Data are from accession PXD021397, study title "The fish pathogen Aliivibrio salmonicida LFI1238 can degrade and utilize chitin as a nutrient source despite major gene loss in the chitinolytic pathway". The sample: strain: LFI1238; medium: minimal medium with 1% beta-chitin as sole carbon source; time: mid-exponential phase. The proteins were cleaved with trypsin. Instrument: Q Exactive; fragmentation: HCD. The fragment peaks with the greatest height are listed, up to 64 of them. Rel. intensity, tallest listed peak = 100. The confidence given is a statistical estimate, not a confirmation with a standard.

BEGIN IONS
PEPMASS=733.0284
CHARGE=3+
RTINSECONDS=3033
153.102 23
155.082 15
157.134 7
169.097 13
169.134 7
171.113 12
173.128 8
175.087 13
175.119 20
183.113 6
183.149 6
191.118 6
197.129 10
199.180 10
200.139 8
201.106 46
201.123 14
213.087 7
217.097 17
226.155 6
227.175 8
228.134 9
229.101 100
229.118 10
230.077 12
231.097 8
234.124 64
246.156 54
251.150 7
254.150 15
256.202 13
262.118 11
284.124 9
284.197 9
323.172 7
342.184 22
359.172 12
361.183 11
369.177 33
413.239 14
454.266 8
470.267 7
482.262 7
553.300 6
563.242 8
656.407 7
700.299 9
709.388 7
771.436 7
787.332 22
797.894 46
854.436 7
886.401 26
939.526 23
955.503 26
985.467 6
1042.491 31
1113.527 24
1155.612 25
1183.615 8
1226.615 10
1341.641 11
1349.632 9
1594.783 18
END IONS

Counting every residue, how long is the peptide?
Length: 21 residues.

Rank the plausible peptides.
NFPMIPGVDLAGVVSHSDDAR, probability 0.99

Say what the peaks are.
175.119	y1
228.134	int(AGV)
234.124	a2
246.156	y2
254.150	int(PGV)
262.118	b2
342.184	int(PMI)
359.172	b3
361.183	y3
369.177	int(PGVD)
482.262	int(PGVDL)
553.300	int(PGVDLA)
563.242	y5
700.299	y6
787.332	y7
797.894	y16²⁺
854.436	y17²⁺
886.401	y8
985.467	y9
1042.491	y10
1113.527	y11
1226.615	y12
1341.641	y13
1594.783	y16

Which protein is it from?
Zinc-binding alcohol dehydrogenase (VSAL_I2972, B6EGU0), residues 57 to 77.